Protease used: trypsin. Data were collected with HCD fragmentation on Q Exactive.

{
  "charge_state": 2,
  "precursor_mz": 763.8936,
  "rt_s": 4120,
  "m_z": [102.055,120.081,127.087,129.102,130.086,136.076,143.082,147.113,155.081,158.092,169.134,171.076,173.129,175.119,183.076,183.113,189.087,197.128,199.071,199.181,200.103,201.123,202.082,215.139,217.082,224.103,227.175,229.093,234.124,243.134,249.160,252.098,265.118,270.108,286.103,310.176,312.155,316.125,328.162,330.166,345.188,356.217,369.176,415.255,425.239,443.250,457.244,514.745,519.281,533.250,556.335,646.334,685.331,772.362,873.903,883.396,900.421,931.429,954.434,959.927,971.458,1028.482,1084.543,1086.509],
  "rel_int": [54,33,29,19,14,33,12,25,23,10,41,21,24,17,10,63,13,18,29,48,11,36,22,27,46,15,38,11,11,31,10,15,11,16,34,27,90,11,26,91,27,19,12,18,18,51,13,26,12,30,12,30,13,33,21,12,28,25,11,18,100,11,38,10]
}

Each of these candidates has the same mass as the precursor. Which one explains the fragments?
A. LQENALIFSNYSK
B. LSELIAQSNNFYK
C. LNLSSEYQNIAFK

B, sequence LSELIAQSNNFYK. b and y ions matched in the spectrum: 1 for A, 12 for B and 1 for C.

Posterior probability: 99%
Ion assignments: 102.055 = imm. E, 120.081 = imm. F, 129.102 = y1-H2O+, 130.086 = y1-NH3+, 136.076 = imm. Y, 147.113 = y1+, 173.129 = a2+, 183.113 = b2-H2O+, 189.087 = int SE-CO, 199.071 = int SE-H2O, 199.181 = int LI-CO, 200.103 = int AQ, 201.123 = b2+, 202.082 = int SN, 215.139 = int EL-CO, 217.082 = int SE, 227.175 = int LI, 229.093 = int NN, 243.134 = int EL, 310.176 = y2+, 312.155 = b3-H2O+, 316.125 = int SNN, 330.166 = b3+, 356.217 = int ELI, 415.255 = a4+, 425.239 = b4-H2O+, 443.250 = b4+, 457.244 = y3+, 556.335 = b5+, 685.331 = y5+, 772.362 = y6+, 883.396 = y7-NH3+, 900.421 = y7+, 954.434 = y8-NH3+, 971.458 = y8+, 1084.543 = y9+